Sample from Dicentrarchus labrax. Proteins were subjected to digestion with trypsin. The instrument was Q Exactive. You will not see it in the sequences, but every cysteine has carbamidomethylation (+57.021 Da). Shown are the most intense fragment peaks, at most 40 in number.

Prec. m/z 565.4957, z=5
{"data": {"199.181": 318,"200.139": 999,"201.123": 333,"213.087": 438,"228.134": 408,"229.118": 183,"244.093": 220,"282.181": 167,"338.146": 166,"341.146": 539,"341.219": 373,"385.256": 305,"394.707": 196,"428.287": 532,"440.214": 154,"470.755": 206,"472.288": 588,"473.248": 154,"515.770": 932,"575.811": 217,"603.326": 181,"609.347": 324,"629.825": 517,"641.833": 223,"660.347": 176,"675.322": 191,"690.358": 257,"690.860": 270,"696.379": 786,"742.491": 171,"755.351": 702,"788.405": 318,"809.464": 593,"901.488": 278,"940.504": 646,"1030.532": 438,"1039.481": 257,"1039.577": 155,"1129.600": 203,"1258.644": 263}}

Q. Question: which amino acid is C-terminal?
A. The residue is arginine (R).

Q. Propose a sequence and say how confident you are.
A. AEHLSHLLEVEVSPDQVMLSHSPLR
Est. probability: 0.99

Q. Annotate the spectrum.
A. internal LS 201.123 | internal PD 213.087 | y4-NH3^2 228.134 | internal EV 229.118 | internal DQ 244.093 | b3 338.146 | internal PDQ 341.146 | y3 385.256 | b7^2 394.707 | internal PDQV 440.214 | y8^2 470.755 | y4 472.288 | b9^2 515.770 | y10-NH3^2 575.811 | y5 609.347 | b11^2 629.825 | y11^2 641.833 | b6 675.322 | y12^2 690.358 | y12^2+i 690.860 | y6 696.379 | b7 788.405 | y7 809.464 | b8 901.488 | y8 940.504 | b9 1030.532 | y9 1039.577 | b10 1129.600 | b11 1258.644

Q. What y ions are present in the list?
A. y3, y4, y5, y6, y7, y8, y9, y11 and y12.

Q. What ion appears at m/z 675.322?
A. m/z 675.322 is labelled b6, which refers to the first 6 residues (AEHLSH), charge 1+.

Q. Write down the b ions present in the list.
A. b3, b6, b7, b8, b9, b10 and b11.

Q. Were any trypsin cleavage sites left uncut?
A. No.